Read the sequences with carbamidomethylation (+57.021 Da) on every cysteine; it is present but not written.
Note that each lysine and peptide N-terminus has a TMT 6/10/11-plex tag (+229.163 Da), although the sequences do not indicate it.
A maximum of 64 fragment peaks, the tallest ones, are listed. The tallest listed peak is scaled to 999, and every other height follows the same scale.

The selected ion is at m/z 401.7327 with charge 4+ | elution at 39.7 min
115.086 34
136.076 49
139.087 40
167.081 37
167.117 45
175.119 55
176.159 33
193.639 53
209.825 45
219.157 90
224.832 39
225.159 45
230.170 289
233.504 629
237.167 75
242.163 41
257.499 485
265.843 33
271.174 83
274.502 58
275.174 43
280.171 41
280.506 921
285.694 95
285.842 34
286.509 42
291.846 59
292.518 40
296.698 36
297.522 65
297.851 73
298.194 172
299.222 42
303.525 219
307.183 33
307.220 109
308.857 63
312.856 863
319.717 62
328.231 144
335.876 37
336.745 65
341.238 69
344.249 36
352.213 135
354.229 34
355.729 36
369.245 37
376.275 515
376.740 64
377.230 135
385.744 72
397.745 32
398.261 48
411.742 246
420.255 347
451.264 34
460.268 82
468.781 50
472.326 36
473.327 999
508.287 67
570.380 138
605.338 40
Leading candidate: RLRDS(ph)PPPK, confident
Modified residues: phosphorylation on S5 | Molecular formula: C62[13C]8H121N18[15N]2O20P | Mass error: +0.3 ppm | Cleavages seen: 6 of 8 | From protein: Serine/threonine-protein kinase PAK 6 (PAK6, Q9NQU5) | Position in protein: 612-620 | Precursor neutral mass: 1602.902 Da
Assignments: b1 2+ 193.639; b3 3+ 219.157; cleaved tag 230.170; y2 2+ 237.167; b4 3+ 257.499; y3 2+ 285.694; b3-NH3 2+ 319.717; b3 2+ 328.231; y1 376.275; b4-H2O 2+ 376.740; b4-NH3 2+ 377.230; b4 2+ 385.744; b5-H3PO4 2+ 420.255; b6-H3PO4 2+ 468.781; y2 473.327; y3 570.380

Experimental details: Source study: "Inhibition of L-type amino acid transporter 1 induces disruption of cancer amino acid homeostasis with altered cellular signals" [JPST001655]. The analysed material came from Homo sapiens. The digesting enzyme was trypsin. Instrument of acquisition: Q Exactive.